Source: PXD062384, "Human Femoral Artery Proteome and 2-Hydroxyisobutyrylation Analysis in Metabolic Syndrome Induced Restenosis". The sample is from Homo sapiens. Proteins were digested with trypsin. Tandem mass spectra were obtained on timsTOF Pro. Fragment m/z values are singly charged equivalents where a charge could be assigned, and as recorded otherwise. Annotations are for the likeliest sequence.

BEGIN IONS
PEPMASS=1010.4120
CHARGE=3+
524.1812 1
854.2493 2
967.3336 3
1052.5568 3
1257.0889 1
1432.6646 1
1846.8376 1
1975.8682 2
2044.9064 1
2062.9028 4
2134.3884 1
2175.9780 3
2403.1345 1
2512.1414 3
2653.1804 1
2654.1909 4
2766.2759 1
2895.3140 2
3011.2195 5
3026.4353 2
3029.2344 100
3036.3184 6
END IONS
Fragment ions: y9 (1052.5568) | y12 +GC[+57.0215]Y (1432.6646) | y16 (1846.8376) | y17 +E (1975.8682) | y18 +S (2062.9028) | y19 +L (2175.9780) | y22 +GGL (2403.1345) | b7 (854.2493) | b8 +L (967.3336) | y18-H2O (2044.9064) | precursor (3029.2344)
Possible identities:
* C[+119.0041]EDC[+57.0215]GGLLSEGDNQGC[+57.0215]YPLDGHILC[+57.0215]K 0.35
Observed mass: 3028.214 Da